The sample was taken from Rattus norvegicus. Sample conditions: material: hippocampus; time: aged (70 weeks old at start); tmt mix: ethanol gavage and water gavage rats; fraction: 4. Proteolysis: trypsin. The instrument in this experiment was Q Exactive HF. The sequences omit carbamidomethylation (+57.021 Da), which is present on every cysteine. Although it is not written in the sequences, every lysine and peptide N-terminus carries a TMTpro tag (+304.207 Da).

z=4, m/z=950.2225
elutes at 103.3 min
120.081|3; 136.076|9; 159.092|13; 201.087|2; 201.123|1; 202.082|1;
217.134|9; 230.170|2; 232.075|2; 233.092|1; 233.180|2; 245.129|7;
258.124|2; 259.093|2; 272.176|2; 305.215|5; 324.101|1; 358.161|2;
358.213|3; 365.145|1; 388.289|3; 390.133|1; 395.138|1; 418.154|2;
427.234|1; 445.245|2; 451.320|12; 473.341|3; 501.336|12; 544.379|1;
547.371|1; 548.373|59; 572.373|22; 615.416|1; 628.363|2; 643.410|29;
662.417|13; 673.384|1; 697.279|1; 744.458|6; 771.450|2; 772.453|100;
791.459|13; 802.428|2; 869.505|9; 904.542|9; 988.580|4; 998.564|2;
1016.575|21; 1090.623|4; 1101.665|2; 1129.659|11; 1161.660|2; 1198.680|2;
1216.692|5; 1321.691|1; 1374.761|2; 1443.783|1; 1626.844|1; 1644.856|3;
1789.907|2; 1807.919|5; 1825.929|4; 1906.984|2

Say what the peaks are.
ion	m/z
y1 +K	451.320
y2 +P	548.373
y3 +N	662.417
y4 +E	791.459
y5 +L	904.542
y6 +W	1090.623
y7 +A	1161.660
y8 +C	1321.691
b2 +PV	501.336
b3 +A	572.373
b4 +A	643.410
b5 +E	772.453
b6 +P	869.505
b7 +F	1016.575
b8 +L	1129.659
b9 +S	1216.692
b11 +GT	1374.761
b15	1825.929
b7-H2O	998.564
b9-H2O	1198.680
b12-H2O	1443.783
b14-H2O	1644.856
b15-H2O	1807.919
b16-H2O	1906.984
a2	473.341
a3	544.379
a4	615.416
a5	744.458
a7	988.580
a8	1101.665
int. AE	201.087
int. LS	201.123
int. SN	202.082
int. PF-CO	217.134
int. CA	232.075
int. PF	245.129
int. AW	258.124
int. EE	259.093
int. YC	324.101
int. VEE	358.161
int. PFL	358.213
int. SNY	365.145
int. EEM	390.133
int. YCA	395.138
int. CAW	418.154
int. PFLS	445.245
imm(F)	120.081
imm(Y)	136.076
imm(W)	159.092
intact tag	305.215

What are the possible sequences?
  PVAAEPFLSGTSSNYVEEMYCAWLENPK, probability 0.99

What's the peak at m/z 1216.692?
It is b9 at m/z 1216.692: the first 9 residues (PVAAEPFLS), charge 1+.